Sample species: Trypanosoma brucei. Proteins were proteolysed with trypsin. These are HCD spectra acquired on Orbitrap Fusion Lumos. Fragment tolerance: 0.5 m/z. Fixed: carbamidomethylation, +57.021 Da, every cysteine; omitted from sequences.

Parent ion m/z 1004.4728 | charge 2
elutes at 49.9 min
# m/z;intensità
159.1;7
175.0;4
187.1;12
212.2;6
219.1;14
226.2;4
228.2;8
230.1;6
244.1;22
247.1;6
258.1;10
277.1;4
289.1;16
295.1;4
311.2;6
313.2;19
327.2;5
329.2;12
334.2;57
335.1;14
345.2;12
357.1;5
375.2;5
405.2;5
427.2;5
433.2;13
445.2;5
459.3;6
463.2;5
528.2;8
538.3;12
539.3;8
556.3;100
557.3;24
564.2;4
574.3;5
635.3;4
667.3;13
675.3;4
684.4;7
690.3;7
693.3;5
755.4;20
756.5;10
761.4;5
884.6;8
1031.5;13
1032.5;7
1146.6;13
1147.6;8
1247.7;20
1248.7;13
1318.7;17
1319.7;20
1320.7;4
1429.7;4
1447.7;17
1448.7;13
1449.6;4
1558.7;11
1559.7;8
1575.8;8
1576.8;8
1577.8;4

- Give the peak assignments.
  244.1  y_2
345.2  y_3
459.3  y_4
556.3  y_5
684.4  y_6
755.4  y_7
884.6  y_8
1031.5  y_9
1146.6  y_10
1247.7  y_11
1318.7  y_12
1447.7  y_13
1575.8  y_14
187.1  b_2
334.2  b_3
433.2  b_4
690.3  b_6
761.4  b_7
226.2  y_2-H2O
327.2  y_3-H2O
538.3  y_5-H2O
667.3  y_6-NH3
1429.7  y_13-H2O
1558.7  y_14-NH3
159.1  a_2
405.2  a_4
557.3  y_5 isotope
756.5  y_7 isotope
1032.5  y_9 isotope
1147.6  y_10 isotope
1248.7  y_11 isotope
1448.7  y_13 isotope
1559.7  y_14-NH3 isotope
1576.8  y_14 isotope

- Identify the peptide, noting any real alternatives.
  DAFVQEATDFEAQPNTPK
Assignment confidence: 0.99

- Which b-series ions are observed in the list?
  b2, b3, b4, b6 and b7.

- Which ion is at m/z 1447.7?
  It is y_13 at m/z 1447.7: the last 13 residues (EATDFEAQPNTPK), charge 1+.